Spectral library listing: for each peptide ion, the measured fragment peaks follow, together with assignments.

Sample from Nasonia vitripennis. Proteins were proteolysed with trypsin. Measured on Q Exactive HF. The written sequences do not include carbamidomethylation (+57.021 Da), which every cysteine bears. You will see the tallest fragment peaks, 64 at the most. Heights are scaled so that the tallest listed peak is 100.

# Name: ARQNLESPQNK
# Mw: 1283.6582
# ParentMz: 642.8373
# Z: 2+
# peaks
mz 129.102 intens 100 [y(1)-H2O+]
mz 799.403 intens 90 [b(7)+]
mz 712.375 intens 54 [b(6)+]
mz 261.155 intens 52 [y(2)+]
mz 1024.508 intens 47 [b(9)+]
mz 634.324 intens 35 [prec-NH3++]
mz 147.113 intens 35 [y(1)+]
mz 486.266 intens 34 [y(4)+]
mz 573.298 intens 28 [y(5)+]
mz 226.118 intens 27 [internal PQ]
mz 202.082 intens 23
mz 275.207 intens 22
mz 130.086 intens 22 [y(1)-NH3+]
mz 1139.552 intens 21
mz 996.520 intens 19 [a(9)+]
mz 625.319 intens 12
mz 633.828 intens 12 [prec-H2O++]
mz 533.283 intens 11
mz 1138.556 intens 11 [b(10)+]
mz 781.389 intens 11 [b(7)-H2O+]
mz 866.433 intens 10
mz 157.061 intens 9
mz 451.234 intens 9
mz 995.499 intens 8
mz 719.394 intens 8
mz 994.512 intens 8
mz 470.247 intens 8 [b(4)+]
mz 616.281 intens 8
mz 110.072 intens 7
mz 215.013 intens 7
mz 1082.541 intens 7
mz 806.425 intens 7
mz 893.443 intens 7
mz 244.128 intens 7 [y(2)-NH3+]
mz 599.315 intens 7
mz 107.710 intens 7
mz 138.347 intens 7
mz 174.087 intens 7
mz 469.243 intens 7 [y(4)-NH3+]
mz 583.328 intens 6 [b(5)+]
mz 175.119 intens 6
mz 211.120 intens 6 [b(2)-NH3+]
Probability: 99%

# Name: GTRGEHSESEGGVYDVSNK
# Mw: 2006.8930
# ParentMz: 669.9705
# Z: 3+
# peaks
mz 592.750 intens 100 [b(12)++]
mz 938.464 intens 94 [y(9)+]
mz 725.344 intens 89 [b(7)+]
mz 1154.527 intens 61 [y(11)+]
mz 535.726 intens 61 [b(10)++]
mz 638.295 intens 61 [b(6)+]
mz 363.168 intens 59 [b(7)++]
mz 305.654 intens 59
mz 471.204 intens 58 [b(9)++]
mz 562.282 intens 54 [y(5)+]
mz 418.684 intens 52 [b(8)-H2O++]
mz 427.689 intens 50 [b(8)++]
mz 781.828 intens 47 [b(15)++ M+1]
mz 348.186 intens 46 [y(3)+]
mz 939.450 intens 44
mz 462.200 intens 44 [b(9)-H2O++]
mz 447.255 intens 43 [y(4)+]
mz 642.285 intens 42 [b(13)++]
mz 319.652 intens 41 [b(6)++]
mz 781.329 intens 39 [b(15)++]
mz 354.164 intens 38 [b(7)-H2O++]
mz 881.426 intens 38 [y(8)+]
mz 564.242 intens 32 [b(11)++]
mz 404.686 intens 19
mz 413.693 intens 18
mz 261.155 intens 18 [y(2)+]
mz 628.286 intens 17
mz 854.363 intens 16 [b(8)+]
mz 147.112 intens 15 [y(1)+]
mz 583.742 intens 14 [b(12)-H2O++]
mz 526.721 intens 14 [b(10)-H2O++]
mz 1067.492 intens 14 [y(10)+]
mz 1283.547 intens 14 [b(13)+]
mz 578.750 intens 13
mz 664.624 intens 13
mz 1156.512 intens 12
mz 447.186 intens 12
mz 361.029 intens 12
mz 349.178 intens 12
mz 215.479 intens 10
Probability: 99%

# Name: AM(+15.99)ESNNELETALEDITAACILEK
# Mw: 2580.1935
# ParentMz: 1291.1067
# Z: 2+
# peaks
mz 1375.709 intens 100 [y(12)+]
mz 1547.802 intens 97 [y(14)+]
mz 1676.832 intens 77 [y(15)+]
mz 1262.638 intens 71 [y(11)+]
mz 1446.749 intens 69 [y(13)+]
mz 905.489 intens 66 [y(8)+]
mz 662.357 intens 60 [y(5)+]
mz 1789.911 intens 57 [y(16)+]
mz 733.392 intens 56 [y(6)+]
mz 1133.584 intens 52 [y(10)+]
mz 804.428 intens 47 [y(7)+]
mz 1263.625 intens 44
mz 775.263 intens 32 [b(7)-NH3+]
mz 389.239 intens 31 [y(3)+]
mz 1018.565 intens 31 [y(9)+]
mz 792.277 intens 30 [b(7)+]
mz 1678.819 intens 25
mz 906.474 intens 25
mz 219.080 intens 21 [b(2)+]
mz 1658.806 intens 20 [y(15)-H2O+]
mz 502.321 intens 20 [y(4)+]
mz 1919.943 intens 20 [y(17)+ M+1]
mz 1448.729 intens 19
mz 888.341 intens 19 [b(8)-NH3+]
mz 1594.740 intens 18
mz 348.121 intens 16 [b(3)+]
mz 734.385 intens 16
mz 663.351 intens 15
mz 2032.996 intens 15 [y(18)+]
mz 951.485 intens 9 [y(17)-NH3++]
mz 1918.946 intens 9 [y(17)+]
mz 276.156 intens 9 [y(2)+]
mz 646.211 intens 9 [b(6)-NH3+]
mz 1376.117 intens 9
mz 435.152 intens 8 [b(4)+]
mz 663.235 intens 8 [b(6)+]
mz 1245.611 intens 8 [y(11)-NH3+]
mz 1244.622 intens 8 [y(11)-H2O+]
mz 215.005 intens 8
mz 2148.061 intens 8
mz 1265.606 intens 8
mz 226.119 intens 8
mz 842.380 intens 8
mz 970.427 intens 7
mz 202.053 intens 7
mz 549.197 intens 7 [b(5)+]
mz 987.491 intens 7
mz 871.301 intens 7
mz 1189.493 intens 7
mz 1206.519 intens 7
mz 1227.632 intens 7
mz 711.260 intens 7
mz 282.180 intens 7
mz 277.085 intens 7 [internal M(+15.99)E]
mz 953.372 intens 7
mz 217.134 intens 7
mz 1034.396 intens 7 [b(9)+]
mz 776.255 intens 6
mz 204.086 intens 6
mz 1205.572 intens 6
mz 742.404 intens 6
mz 1114.531 intens 6
mz 1135.560 intens 6
mz 258.144 intens 6 [y(2)-H2O+]
Probability: 99%

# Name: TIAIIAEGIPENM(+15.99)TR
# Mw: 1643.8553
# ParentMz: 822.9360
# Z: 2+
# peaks
mz 763.338 intens 100 [y(6)+]
mz 286.175 intens 71 [b(3)+]
mz 716.890 intens 46
mz 699.339 intens 43 [y(6)-CH4SO+]
mz 1133.521 intens 39 [y(10)+]
mz 933.444 intens 39 [y(8)+]
mz 399.260 intens 37 [b(4)+]
mz 215.139 intens 35 [b(2)+]
mz 129.102 intens 26
mz 1246.605 intens 25 [y(11)+]
mz 187.144 intens 23 [a(2)+]
mz 1069.516 intens 23
mz 1062.487 intens 20 [y(9)+]
mz 869.452 intens 19
mz 1182.604 intens 16 [y(11)-CH4SO+]
mz 185.165 intens 16
mz 147.113 intens 15
mz 834.916 intens 15
mz 175.118 intens 14 [y(1)+]
mz 998.488 intens 14 [y(9)-CH4SO+]
mz 136.075 intens 13
mz 1247.625 intens 13
mz 371.264 intens 12 [a(4)+]
mz 218.149 intens 12
mz 937.507 intens 12
mz 312.154 intens 11
mz 1432.769 intens 11
mz 496.275 intens 11
mz 834.413 intens 11
mz 120.081 intens 11
mz 185.128 intens 10 [internal IA]
mz 588.296 intens 9
mz 656.354 intens 9
mz 381.247 intens 9 [b(4)-H2O+]
mz 769.439 intens 9 [b(8)+]
mz 876.423 intens 9 [y(7)+]
mz 470.295 intens 9
mz 751.433 intens 9 [b(8)-H2O+]
mz 888.472 intens 9
mz 213.086 intens 9
mz 452.285 intens 8
mz 1060.462 intens 8
mz 201.123 intens 8
mz 1172.553 intens 8
mz 430.228 intens 8
mz 302.457 intens 8
mz 298.212 intens 8 [internal IAI]
mz 130.086 intens 7
mz 369.220 intens 6
mz 1433.745 intens 6
mz 565.368 intens 5 [b(6)-H2O+]
mz 494.332 intens 5 [b(5)-H2O+]
mz 1121.625 intens 4
mz 157.133 intens 4 [internal IA-CO]
mz 1003.541 intens 4
mz 383.190 intens 4
mz 1050.594 intens 4
mz 688.362 intens 4
mz 638.346 intens 4
mz 258.109 intens 4 [internal AEG]
mz 213.159 intens 4
mz 1059.479 intens 4
mz 568.268 intens 3
mz 512.341 intens 3 [b(5)+]
Probability: 99%

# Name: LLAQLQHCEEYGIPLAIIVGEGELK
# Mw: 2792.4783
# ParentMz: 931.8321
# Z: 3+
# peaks
mz 1238.735 intens 100 [y(12)+]
mz 1555.756 intens 52 [b(13)+]
mz 1442.672 intens 51 [b(12)+]
mz 844.476 intens 34 [y(8)+]
mz 632.323 intens 34 [y(6)+]
mz 1028.598 intens 33 [y(10)+]
mz 282.181 intens 31 [internal PLA]
mz 211.144 intens 30 [internal IP]
mz 731.394 intens 29 [y(7)+]
mz 1429.762 intens 29
mz 957.561 intens 24 [y(9)+]
mz 1428.765 intens 21
mz 395.264 intens 19 [internal IPLA]
mz 1222.582 intens 16 [b(10)+]
mz 619.871 intens 14 [y(12)++]
mz 199.180 intens 13 [a(2)+]
mz 749.878 intens 13
mz 964.521 intens 13
mz 865.439 intens 13
mz 721.838 intens 12 [b(12)++]
mz 715.386 intens 11
mz 295.077 intens 11
mz 1141.690 intens 10 [y(11)+]
mz 1527.767 intens 10 [a(13)+]
mz 508.349 intens 10 [internal PLAII]
mz 1738.972 intens 10
mz 611.796 intens 9 [b(10)++]
mz 965.498 intens 9
mz 1385.644 intens 9 [b(11)+]
mz 604.330 intens 9
mz 1329.579 intens 8
mz 227.175 intens 8 [b(2)+]
mz 870.490 intens 8
mz 1093.544 intens 8 [b(9)+]
mz 446.257 intens 8 [y(4)+]
mz 1206.623 intens 8
mz 367.272 intens 8
mz 941.946 intens 8
mz 1739.949 intens 8
mz 523.188 intens 7
mz 260.196 intens 7 [y(2)+]
mz 899.433 intens 7
mz 869.985 intens 7
mz 905.428 intens 6
mz 979.540 intens 6
mz 575.301 intens 6 [y(5)+]
mz 1309.085 intens 6
mz 1403.629 intens 6
mz 951.449 intens 6
mz 607.420 intens 6 [internal PLAIIV]
mz 846.462 intens 6
mz 1077.579 intens 6
mz 714.879 intens 6
mz 1030.588 intens 6
mz 665.300 intens 6
mz 967.471 intens 6
mz 1217.530 intens 6
mz 357.212 intens 5
mz 898.463 intens 5
mz 344.164 intens 5
mz 862.383 intens 5
mz 1216.506 intens 5
mz 272.123 intens 5
mz 963.427 intens 5
Probability: 99%

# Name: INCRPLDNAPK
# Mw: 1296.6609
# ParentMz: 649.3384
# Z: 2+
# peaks
mz 486.795 intens 100
mz 244.165 intens 68 [y(2)+]
mz 129.102 intens 53 [y(1)-H2O+]
mz 972.580 intens 41
mz 288.202 intens 41
mz 1054.510 intens 34 [b(9)+]
mz 685.388 intens 33
mz 869.432 intens 25 [b(7)+]
mz 147.113 intens 25 [y(1)+]
mz 1026.513 intens 21 [a(9)+]
mz 175.119 intens 16
mz 910.503 intens 14 [y(8)+]
mz 429.244 intens 14 [y(4)+]
mz 983.469 intens 13 [b(8)+]
mz 1022.600 intens 13
mz 226.155 intens 12 [y(2)-H2O+]
mz 630.326 intens 12
mz 816.488 intens 11
mz 470.259 intens 11
mz 130.086 intens 10 [y(1)-NH3+]
mz 276.157 intens 10
mz 258.143 intens 9
mz 201.123 intens 9
mz 913.516 intens 9
mz 173.128 intens 8
mz 640.849 intens 8
mz 186.123 intens 8
mz 811.431 intens 8
mz 1067.567 intens 7
mz 640.360 intens 7
mz 230.149 intens 7
mz 616.800 intens 7
mz 315.203 intens 7 [y(3)+]
mz 187.143 intens 6
mz 632.315 intens 6
mz 287.135 intens 6
mz 914.506 intens 6
mz 810.436 intens 6
mz 641.335 intens 6
mz 955.543 intens 6
mz 754.406 intens 6 [b(6)+]
mz 1151.626 intens 5
mz 726.386 intens 5
mz 358.209 intens 5
mz 544.265 intens 5 [b(4)+]
mz 214.119 intens 5
mz 110.071 intens 5
mz 314.207 intens 5
mz 492.236 intens 5 [b(8)++]
mz 390.252 intens 5
mz 215.138 intens 5
mz 302.457 intens 3
mz 893.552 intens 3
mz 909.498 intens 3
mz 1123.618 intens 3
mz 269.124 intens 3
mz 954.502 intens 3
mz 900.453 intens 3
mz 386.203 intens 3
mz 158.092 intens 3
mz 519.296 intens 3
mz 228.134 intens 3 [b(2)+]
mz 136.075 intens 3
mz 576.320 intens 3
Probability: 99%